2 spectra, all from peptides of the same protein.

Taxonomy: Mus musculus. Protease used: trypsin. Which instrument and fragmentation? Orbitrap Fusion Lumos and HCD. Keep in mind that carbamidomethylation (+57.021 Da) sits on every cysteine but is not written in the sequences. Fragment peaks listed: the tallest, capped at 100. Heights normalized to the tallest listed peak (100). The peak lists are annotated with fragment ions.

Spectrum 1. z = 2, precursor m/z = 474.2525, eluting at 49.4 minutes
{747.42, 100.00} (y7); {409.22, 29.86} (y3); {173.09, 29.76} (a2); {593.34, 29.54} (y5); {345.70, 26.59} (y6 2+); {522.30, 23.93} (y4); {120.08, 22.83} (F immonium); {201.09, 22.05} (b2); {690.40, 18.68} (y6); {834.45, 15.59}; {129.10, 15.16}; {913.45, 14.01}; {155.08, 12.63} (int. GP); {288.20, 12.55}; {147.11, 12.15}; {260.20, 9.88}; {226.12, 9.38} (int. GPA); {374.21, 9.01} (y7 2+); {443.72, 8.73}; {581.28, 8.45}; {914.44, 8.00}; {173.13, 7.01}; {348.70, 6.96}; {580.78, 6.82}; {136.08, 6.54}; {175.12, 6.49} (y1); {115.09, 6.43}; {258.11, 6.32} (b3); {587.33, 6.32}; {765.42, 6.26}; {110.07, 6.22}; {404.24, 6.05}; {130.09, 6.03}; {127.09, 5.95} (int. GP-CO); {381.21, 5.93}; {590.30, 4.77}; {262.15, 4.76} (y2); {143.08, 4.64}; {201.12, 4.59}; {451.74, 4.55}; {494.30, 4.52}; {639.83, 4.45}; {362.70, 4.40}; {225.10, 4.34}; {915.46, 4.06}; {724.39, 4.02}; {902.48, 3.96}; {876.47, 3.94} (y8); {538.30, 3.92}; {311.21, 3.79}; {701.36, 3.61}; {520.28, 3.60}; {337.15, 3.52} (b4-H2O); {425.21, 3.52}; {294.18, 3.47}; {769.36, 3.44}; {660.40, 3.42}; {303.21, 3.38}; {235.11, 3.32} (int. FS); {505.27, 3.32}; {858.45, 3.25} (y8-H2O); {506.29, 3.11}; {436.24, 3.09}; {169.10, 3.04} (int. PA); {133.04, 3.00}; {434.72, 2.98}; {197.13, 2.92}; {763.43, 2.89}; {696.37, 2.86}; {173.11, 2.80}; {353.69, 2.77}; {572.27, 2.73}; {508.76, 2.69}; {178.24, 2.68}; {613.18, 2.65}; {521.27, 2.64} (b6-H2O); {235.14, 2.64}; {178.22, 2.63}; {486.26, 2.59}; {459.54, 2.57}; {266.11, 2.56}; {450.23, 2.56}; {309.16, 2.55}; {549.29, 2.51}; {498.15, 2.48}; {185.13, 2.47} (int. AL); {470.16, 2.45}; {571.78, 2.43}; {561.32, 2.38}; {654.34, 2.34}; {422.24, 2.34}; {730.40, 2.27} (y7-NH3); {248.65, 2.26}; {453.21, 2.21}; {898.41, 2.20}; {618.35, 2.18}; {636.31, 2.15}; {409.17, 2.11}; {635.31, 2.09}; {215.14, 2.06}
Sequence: AEGPALFSR
Reliability: near certain, 99%

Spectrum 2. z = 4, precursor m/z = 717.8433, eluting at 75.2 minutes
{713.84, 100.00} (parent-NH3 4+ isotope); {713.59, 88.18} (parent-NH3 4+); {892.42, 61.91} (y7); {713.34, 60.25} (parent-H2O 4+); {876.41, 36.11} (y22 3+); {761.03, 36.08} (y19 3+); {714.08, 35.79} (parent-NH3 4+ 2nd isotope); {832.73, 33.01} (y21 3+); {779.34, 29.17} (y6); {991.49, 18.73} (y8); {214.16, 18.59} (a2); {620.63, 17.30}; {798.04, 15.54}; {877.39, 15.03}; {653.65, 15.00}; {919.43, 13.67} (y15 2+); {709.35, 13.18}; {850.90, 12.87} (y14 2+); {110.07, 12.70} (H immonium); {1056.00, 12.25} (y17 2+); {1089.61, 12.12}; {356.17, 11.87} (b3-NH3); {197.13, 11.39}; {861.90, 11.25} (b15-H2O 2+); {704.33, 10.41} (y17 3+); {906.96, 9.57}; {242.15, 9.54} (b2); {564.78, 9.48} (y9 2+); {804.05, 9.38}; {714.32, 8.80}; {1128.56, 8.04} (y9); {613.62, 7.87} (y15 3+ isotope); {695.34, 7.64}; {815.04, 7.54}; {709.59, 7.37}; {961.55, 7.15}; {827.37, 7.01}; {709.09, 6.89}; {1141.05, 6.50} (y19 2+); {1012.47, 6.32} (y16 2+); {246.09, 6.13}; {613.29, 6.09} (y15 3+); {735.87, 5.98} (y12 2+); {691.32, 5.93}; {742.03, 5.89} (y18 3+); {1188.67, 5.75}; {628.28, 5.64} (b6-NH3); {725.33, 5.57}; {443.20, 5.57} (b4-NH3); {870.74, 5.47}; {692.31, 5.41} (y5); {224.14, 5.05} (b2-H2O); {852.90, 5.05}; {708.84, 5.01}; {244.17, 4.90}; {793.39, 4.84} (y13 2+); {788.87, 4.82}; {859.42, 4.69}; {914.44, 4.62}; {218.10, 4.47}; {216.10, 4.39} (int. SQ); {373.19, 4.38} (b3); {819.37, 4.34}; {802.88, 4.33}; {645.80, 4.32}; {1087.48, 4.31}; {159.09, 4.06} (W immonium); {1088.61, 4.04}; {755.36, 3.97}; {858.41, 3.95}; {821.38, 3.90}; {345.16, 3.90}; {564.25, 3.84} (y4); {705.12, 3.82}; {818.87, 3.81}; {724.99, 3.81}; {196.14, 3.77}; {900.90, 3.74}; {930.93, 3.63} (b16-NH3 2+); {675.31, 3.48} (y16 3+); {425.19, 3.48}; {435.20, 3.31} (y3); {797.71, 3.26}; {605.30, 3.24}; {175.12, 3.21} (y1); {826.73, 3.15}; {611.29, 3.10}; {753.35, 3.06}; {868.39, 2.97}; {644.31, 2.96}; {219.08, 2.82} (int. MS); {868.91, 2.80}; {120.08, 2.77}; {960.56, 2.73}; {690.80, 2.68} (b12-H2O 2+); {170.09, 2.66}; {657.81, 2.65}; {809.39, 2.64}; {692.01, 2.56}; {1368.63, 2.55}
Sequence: QLMSQGLSWHDDLTQHVISQEMER
Reliability: near certain, 99%

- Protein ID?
  Receptor-type tyrosine-protein phosphatase-like N (Ptprn, Q60673).

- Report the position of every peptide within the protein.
  QLMSQGLSWHDDLTQHVISQEMER (92-115), AEGPALFSR (238-246).

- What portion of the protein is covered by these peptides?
  3% coverage, from 33 of 979 residues.